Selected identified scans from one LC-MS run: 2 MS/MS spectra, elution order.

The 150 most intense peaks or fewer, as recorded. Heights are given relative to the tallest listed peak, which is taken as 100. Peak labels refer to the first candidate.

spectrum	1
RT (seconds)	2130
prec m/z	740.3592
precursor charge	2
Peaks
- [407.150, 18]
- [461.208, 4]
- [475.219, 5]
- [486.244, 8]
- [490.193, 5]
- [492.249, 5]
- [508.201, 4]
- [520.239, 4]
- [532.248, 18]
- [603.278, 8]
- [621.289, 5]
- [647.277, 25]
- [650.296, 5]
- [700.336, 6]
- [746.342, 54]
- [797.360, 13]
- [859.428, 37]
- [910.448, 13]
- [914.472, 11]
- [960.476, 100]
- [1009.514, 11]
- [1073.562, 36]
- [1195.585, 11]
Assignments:
- 461.208: y4
- 532.248: y5
- 647.277: y6
- 746.342: y7
- 859.428: y8
- 960.476: y9
- 1073.562: y10
- 520.239: b5
- 621.289: b6
- 603.278: b6-H2O
- 492.249: a5
Proposed sequence: GGYEITIVDAS(fo)NGR 0.85; alternatively something else 0.15

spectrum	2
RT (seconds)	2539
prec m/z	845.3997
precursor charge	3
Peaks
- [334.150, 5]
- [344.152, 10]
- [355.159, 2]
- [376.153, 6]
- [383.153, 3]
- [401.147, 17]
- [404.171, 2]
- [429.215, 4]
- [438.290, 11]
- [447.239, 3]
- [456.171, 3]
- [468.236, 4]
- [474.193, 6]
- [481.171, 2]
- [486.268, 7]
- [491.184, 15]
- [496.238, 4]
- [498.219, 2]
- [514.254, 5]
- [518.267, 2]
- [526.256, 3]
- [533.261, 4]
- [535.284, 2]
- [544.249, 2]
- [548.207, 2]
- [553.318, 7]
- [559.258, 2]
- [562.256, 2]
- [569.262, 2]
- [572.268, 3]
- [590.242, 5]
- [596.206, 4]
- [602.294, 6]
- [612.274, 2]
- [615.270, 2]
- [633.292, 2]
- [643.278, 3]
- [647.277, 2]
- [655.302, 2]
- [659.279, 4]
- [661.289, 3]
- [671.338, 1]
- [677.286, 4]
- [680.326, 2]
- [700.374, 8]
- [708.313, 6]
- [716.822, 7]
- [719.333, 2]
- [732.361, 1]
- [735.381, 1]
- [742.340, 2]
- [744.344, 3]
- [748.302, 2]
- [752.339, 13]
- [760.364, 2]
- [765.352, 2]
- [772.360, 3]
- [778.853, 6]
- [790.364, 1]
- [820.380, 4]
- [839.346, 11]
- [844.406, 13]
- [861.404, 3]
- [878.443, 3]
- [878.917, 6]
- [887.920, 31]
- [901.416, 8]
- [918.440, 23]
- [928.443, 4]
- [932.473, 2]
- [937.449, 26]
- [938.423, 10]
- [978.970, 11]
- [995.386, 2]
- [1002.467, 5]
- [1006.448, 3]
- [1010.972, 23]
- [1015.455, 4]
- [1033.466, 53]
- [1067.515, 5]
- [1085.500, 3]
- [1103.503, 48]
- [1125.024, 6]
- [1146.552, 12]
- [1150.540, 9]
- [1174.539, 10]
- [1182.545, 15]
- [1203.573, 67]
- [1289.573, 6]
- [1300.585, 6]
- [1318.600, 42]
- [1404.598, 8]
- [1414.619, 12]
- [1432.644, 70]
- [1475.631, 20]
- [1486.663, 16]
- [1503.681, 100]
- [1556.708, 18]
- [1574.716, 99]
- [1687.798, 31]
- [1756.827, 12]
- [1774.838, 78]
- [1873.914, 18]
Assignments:
- 700.374: y5
- 918.440: y6
- 1033.466: y7
- 1146.552: y8
- 1203.573: y9
- 602.294: y9^2
- 1318.600: y10
- 1432.644: y11
- 716.822: y11^2
- 1503.681: y12
- 752.339: y12^2
- 1574.716: y13
- 1687.798: y14
- 1774.838: y15
- 887.920: y15^2
- 1873.914: y16
- 937.449: y16^2
- 1010.972: y17^2
- 1067.515: y18^2
- 1125.024: y19^2
- 1182.545: y20^2
- 514.254: b5
- 661.289: b6
- 760.364: b7
- 535.284: y4-H2O
- 901.416: y6-NH3
- 1015.455: y7-H2O
- 1300.585: y10-H2O
- 1414.619: y11-H2O
- 708.313: y11-NH3^2
- 1486.663: y12-NH3
- 1556.708: y13-H2O
- 778.853: y13-H2O^2
- 1756.827: y15-H2O
- 878.917: y15-H2O^2
- 928.443: y16-H2O^2
- 978.970: y17-CH4SO^2
- 1002.467: y17-NH3^2
- 1150.540: y20-CH4SO^2
- 496.238: b5-H2O
- 643.278: b6-H2O
- 742.340: b7-H2O
- 633.292: a6
- 732.361: a7
- 376.153: int. DIM(ox)
- 481.171: int. DW(diox)F
- 491.184: int. DDIM(ox)
Proposed sequence: GIDDIM(ox)VSLAANDGIDW(diox)FDYKK 0.85; alternatively something else 0.15

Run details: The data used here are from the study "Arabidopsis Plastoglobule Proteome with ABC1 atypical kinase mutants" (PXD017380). In terms of species, the sample is from Arabidopsis thaliana. The sample: strain: Col-0; time: 2.5 weeks growth; medium: soil, 16 hour photoperiod. Enzyme used for proteolysis: trypsin. Instrument: Q Exactive.